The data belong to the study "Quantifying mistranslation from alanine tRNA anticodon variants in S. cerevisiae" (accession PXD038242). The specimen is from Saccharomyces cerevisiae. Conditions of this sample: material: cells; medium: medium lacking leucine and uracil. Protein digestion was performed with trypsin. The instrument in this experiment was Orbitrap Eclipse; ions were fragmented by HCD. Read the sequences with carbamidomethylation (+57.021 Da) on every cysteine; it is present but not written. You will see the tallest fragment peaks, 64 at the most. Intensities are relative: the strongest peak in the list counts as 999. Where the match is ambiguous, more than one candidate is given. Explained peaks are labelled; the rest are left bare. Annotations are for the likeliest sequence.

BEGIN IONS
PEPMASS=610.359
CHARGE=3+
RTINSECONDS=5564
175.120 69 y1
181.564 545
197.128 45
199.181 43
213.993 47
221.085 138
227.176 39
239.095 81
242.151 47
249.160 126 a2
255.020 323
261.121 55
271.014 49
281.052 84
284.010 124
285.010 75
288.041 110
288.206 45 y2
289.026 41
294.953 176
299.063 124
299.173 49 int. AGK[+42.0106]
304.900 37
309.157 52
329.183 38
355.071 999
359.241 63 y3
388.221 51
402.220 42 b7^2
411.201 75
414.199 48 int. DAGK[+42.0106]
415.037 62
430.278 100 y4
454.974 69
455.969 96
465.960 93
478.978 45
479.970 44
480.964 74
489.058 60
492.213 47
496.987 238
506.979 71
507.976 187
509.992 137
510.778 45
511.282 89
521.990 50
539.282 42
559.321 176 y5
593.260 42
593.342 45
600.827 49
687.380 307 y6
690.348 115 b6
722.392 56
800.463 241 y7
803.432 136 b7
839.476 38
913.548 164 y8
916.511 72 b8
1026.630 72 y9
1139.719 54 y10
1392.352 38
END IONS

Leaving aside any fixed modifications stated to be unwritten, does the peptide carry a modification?
Yes, namely acetylation on K6.

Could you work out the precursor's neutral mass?
1828.055 Da, i.e. (m/z − 1.00728) × 3.

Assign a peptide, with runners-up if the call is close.
YLDAGK[+42.0106]ILLLQEAALR (0.95)

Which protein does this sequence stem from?
Histone acetyltransferase GCN5 (GCN5, Q03330), residues 260 to 275.

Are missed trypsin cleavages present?
No site was missed.

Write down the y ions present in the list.
y1, y2, y3, y4, y5, y6, y7, y8, y9 and y10.